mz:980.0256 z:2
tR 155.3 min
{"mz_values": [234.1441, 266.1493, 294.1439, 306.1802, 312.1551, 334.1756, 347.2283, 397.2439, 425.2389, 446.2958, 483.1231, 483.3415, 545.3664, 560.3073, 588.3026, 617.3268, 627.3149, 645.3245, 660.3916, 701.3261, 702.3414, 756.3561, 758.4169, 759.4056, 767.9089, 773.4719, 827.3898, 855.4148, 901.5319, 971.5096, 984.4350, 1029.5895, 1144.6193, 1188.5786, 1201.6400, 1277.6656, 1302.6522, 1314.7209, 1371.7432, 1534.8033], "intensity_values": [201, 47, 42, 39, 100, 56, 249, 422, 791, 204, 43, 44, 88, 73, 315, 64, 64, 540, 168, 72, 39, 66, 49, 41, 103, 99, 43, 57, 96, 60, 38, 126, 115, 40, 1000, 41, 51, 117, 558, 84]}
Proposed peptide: (-17.03)-QSLLYGIGDQQLDVVLSK (99%)
Mods: cyclisation to pyroglutamate on the N-terminus; Chemical formula: C88H143N21O29; Monoisotopic mass: 1958.0361 Da; Share of listed intensity explained: 89%; Bonds covered: 14 of 17; Organism: [Clostridium] asparagiforme
Fragment annotation: y(2) = 234.14; b(3)-H2O = 294.14; b(3) = 312.16; int. LYG = 334.18; y(3) = 347.23; a(4) = 397.24; b(4) = 425.24; y(4) = 446.30; y(5) = 545.37; a(5) = 560.31; b(5) = 588.30; a(6) = 617.33; b(6)-H2O = 627.31; b(6) = 645.32; y(6) = 660.39; y(14)^2 = 767.91; y(7) = 773.47; y(8) = 901.53; p-NH3^2 = 971.51; y(9) = 1029.59; y(10) = 1144.62; y(11) = 1201.64; y(12) = 1314.72; y(13) = 1371.74; y(14) = 1534.80

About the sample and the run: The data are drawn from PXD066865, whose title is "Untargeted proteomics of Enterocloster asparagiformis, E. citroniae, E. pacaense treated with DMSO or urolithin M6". The sample: material: cell lysate; treatment: vehicle (DMSO); time: 4 h. The proteins underwent trypsin digestion. Measured on Orbitrap Fusion.